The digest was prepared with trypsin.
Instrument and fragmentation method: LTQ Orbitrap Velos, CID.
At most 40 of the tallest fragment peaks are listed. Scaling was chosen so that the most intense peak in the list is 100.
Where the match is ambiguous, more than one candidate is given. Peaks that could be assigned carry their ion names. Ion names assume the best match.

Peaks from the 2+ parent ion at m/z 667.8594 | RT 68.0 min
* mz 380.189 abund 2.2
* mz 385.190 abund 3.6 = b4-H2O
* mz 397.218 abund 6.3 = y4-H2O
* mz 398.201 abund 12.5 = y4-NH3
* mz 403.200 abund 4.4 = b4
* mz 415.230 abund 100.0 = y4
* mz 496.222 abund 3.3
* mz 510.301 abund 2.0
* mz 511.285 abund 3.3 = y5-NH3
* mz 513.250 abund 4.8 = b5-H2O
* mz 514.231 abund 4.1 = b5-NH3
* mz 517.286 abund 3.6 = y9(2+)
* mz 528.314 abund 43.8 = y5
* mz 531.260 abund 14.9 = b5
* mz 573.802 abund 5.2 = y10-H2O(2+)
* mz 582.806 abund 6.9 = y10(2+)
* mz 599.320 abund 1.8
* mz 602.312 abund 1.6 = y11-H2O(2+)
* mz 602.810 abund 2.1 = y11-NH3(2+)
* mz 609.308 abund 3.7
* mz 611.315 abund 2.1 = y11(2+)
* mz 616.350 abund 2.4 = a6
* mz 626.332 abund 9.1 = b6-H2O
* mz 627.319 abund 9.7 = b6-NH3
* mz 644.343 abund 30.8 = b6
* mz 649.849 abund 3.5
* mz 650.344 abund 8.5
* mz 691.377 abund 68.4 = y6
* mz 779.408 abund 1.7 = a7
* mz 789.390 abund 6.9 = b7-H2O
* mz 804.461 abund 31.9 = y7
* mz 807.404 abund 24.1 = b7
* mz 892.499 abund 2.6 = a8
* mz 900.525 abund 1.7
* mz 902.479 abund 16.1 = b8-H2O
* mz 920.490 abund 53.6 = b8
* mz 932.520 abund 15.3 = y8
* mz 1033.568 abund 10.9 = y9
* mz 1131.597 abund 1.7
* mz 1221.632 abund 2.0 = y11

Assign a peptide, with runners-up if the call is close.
{"IGMTQIYLPNGK": "99%"}

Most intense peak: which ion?
Peak m/z 415.230 -> y4: the last 4 residues (PNGK), charge 1+.

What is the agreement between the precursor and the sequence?
The calculated m/z comes out at 667.8605, for an error of -1.6 ppm.